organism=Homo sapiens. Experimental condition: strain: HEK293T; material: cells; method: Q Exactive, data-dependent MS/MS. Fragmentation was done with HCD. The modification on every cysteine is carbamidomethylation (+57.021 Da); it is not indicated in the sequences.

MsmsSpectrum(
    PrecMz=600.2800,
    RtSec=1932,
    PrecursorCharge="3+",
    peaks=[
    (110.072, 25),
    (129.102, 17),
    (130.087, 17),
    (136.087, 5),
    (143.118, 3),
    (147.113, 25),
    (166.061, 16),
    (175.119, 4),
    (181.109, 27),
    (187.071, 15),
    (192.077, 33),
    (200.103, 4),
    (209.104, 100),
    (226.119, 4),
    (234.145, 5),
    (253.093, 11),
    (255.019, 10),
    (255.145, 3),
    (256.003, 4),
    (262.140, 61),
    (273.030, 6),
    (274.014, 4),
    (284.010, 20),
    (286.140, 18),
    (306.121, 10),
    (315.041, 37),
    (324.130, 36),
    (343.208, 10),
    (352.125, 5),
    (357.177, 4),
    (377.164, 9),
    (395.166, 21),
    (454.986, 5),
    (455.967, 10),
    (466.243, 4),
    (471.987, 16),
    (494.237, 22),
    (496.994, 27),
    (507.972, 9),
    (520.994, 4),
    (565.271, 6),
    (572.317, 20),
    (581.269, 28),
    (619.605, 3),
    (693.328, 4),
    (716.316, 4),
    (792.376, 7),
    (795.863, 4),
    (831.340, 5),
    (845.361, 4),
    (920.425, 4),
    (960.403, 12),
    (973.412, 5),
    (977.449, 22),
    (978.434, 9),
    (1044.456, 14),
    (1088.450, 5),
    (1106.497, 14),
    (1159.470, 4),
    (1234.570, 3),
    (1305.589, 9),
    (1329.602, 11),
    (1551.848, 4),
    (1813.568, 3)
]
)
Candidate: AHDAVAQEGQCRVDDK
Estimated probability: 0.90
Theoretical neutral mass: 1797.8064 Da; Error: +6.5 ppm; Bonds covered: 12 of 15; Protein match: Ubiquitin carboxyl-terminal hydrolase isozyme L1 (UCHL1, P09936); Residues: 142-157; Species: Homo sapiens; Order not shown by the fragments: A1-H2, C11-V13
Assigned peaks:
mz,ion
110.07,imm. H
129.10,y1-H2O
130.09,y1-NH3
147.11,y1
181.11,a2
187.07,internal-DA
200.10,internal-AQ
209.10,b2
253.09,internal-HD
262.14,y2
286.14,internal-DAV
306.12,b3-H2O
324.13,b3
357.18,internal-DAVA
377.16,y3
395.17,b4
466.24,a5
494.24,b5
565.27,b6
693.33,b7
792.38,y6
795.86,y14++
920.43,y7
977.45,y8
1106.50,y9
1305.59,y11